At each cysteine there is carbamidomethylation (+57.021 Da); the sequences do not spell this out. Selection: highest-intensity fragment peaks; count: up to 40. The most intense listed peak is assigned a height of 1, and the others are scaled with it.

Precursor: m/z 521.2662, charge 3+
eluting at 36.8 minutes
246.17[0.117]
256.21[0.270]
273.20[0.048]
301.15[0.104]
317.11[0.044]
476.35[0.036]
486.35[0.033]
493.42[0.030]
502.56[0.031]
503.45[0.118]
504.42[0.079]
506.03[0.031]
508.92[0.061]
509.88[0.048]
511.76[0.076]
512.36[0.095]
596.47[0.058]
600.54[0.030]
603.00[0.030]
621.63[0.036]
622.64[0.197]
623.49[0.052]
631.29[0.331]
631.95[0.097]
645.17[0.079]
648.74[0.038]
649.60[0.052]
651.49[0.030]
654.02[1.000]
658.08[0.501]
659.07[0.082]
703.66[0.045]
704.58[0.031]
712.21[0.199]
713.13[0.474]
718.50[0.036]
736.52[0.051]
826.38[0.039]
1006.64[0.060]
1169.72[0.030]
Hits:
- HYGGLQGLNK(+8.01)DDAR(+10.01) (99%)
Error: +0.3 ppm
Intensity explained: 57%
Cleavages seen: 7 of 13
Protein match: 2,3-bisphosphoglycerate-dependent phosphoglycerate mutase (gpmA, A6QJQ5)
Residues: 89-102
Protein's organism: Staphylococcus aureus
Precursor neutral mass: 1560.777 Da
Residues whose order the peaks leave open: G4-L8, N9-K10, A13-R14
Fragment ions: 256.21 is y2, 273.20 is a2, 301.15 is b2, 486.35 is y4, 508.92 is y9-H2O^2, 596.47 is b11^2, 603.00 is y11^2, 622.64 is y12-H2O^2 or y5, 631.29 is y12^2, 654.02 is b12^2, 713.13 is y13^2, 718.50 is y6-H2O, 736.52 is y6, 826.38 is b8

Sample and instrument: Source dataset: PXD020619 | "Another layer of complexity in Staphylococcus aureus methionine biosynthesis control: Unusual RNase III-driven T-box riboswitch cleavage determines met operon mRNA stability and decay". Organism(s): Staphylococcus aureus subsp. aureus str. Newman. Digestion enzyme: trypsin. Fragmentation was carried out by CID. Fragment tolerance: 0.5 m/z.